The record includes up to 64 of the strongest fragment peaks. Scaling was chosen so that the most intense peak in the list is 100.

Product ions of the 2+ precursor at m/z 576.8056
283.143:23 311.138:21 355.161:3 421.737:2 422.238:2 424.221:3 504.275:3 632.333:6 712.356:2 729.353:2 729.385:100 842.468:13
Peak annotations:
* 842.468 = y7
* 421.737 = y7++
* 311.138 = b2 +FY
* 283.143 = a2
Leading candidate: FYNIKENPK 0.50; or FYINKENPK 0.10
The peaks leave doubt about the order of one residue pair.
Measured neutral mass: 1151.597 Da

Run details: The sample under study is from Saccharomyces cerevisiae. The proteins underwent trypsin digestion.